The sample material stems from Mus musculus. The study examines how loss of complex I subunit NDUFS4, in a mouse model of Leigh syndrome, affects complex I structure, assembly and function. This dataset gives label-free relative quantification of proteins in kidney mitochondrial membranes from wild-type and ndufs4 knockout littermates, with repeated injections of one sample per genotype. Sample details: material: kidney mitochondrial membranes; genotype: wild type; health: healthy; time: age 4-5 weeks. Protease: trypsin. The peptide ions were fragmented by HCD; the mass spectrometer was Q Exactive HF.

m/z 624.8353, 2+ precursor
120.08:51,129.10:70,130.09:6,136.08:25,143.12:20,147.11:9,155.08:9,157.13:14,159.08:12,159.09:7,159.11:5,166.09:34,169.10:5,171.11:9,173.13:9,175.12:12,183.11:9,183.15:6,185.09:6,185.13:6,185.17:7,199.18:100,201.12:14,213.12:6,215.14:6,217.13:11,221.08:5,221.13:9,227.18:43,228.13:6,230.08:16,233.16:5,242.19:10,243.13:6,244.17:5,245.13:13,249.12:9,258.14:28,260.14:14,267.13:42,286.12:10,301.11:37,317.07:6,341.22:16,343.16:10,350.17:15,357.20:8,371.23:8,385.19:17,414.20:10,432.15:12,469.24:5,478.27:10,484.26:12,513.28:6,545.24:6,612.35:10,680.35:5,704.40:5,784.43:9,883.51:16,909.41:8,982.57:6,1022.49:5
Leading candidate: LIINDAMKPFS
Confidence in the match: 70%
Ion assignments: 350.17 is y3+ | 478.27 is y4+ | 680.35 is y6+ | 909.41 is y8+ | 1022.49 is y9+ | 227.18 is b2+ | 199.18 is a2+ | 301.11 is internal NDA | 341.22 is internal IIN | 343.16 is internal IND | 357.20 is internal MKP | 414.20 is internal INDA | 432.15 is internal NDAM | 120.08 is Imm-F